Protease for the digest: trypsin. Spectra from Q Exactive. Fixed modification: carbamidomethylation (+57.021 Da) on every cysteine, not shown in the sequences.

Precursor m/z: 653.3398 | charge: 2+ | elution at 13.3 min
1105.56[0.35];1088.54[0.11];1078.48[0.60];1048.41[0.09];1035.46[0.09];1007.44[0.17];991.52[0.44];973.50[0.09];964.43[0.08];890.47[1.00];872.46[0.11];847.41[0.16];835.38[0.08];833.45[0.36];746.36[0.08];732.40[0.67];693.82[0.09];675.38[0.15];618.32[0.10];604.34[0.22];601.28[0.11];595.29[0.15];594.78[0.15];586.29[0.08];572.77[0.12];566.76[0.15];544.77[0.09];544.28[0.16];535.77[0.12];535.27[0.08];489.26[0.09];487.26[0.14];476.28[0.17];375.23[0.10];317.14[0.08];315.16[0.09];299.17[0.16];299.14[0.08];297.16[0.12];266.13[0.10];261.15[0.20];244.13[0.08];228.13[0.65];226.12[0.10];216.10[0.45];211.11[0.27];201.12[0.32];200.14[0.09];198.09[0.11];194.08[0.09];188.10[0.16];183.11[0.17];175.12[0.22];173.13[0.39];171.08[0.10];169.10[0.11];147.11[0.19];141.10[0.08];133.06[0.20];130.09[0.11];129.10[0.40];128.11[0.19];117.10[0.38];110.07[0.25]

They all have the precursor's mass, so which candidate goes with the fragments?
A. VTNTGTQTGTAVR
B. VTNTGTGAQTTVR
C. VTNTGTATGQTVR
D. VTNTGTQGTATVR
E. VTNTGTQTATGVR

Choice B (VTNTGTGAQTTVR).

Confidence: 0.99
Marked peaks: 173.13 a2 | 175.12 y1 | 183.11 b2-H2O | 188.10 TN-CO internal | 198.09 TN-H2O internal | 201.12 b2 | 216.10 TN internal | 297.16 b3-H2O | 299.14 TNT-H2O internal | 315.16 b3 | 317.14 TNT internal | 375.23 y3 | 476.28 y4 | 487.26 y10-H2O^2 | 544.28 y11-H2O^2 | 544.77 y11-NH3^2 | 604.34 y5 | 675.38 y6 | 732.40 y7 | 833.45 y8 | 872.46 y9-H2O | 890.47 y9 | 973.50 y10-H2O | 991.52 y10 | 1088.54 y11-NH3 | 1105.56 y11